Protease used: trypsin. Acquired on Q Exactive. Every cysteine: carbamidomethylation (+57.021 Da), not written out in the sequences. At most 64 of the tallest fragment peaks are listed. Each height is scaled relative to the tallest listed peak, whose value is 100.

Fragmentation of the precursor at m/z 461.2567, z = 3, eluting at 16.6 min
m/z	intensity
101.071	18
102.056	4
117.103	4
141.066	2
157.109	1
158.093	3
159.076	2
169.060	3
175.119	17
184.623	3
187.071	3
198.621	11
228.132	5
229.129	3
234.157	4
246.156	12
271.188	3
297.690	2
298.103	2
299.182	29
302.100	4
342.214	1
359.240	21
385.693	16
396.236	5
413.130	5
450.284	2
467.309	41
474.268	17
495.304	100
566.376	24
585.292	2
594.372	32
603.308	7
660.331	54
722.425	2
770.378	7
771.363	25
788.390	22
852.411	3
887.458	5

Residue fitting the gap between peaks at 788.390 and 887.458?
For a gap of 99.068, the match is valine (V), with residue mass 99.068.

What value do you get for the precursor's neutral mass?
1380.748 Da. Working: subtract the proton mass 1.00728 from the m/z, then multiply by 3.

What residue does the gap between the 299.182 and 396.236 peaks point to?
A residue mass of 97.053, that of proline (P), matches the observed gap of 97.054.

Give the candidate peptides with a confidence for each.
RAAPVVQGEDLAR
Assignment confidence: 99%

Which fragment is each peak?
175.119 [y1 +R], 246.156 [y2 +A], 359.240 [y3 +L], 474.268 [y4 +D], 603.308 [y5 +E], 660.331 [y6 +G], 788.390 [y7 +Q], 887.458 [y8 +V], 299.182 [b3 +RAA], 396.236 [b4 +P], 198.621 [b4^2], 495.304 [b5 +V], 594.372 [b6 +V], 297.690 [b6^2], 722.425 [b7 +Q], 157.109 [y1-H2O], 158.093 [y1-NH3], 229.129 [y2-NH3], 342.214 [y3-NH3], 770.378 [y7-H2O], 771.363 [y7-NH3], 385.693 [y7-H2O^2], 271.188 [a3], 467.309 [a5], 566.376 [a6], 159.076 [internal GE-CO], 169.060 [internal GE-H2O], 187.071 [internal GE], 228.132 [internal VQ], 302.100 [internal GED], 101.071 [Imm-Q], 102.056 [Imm-E]

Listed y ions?
y1, y2, y3, y4, y5, y6, y7 and y8.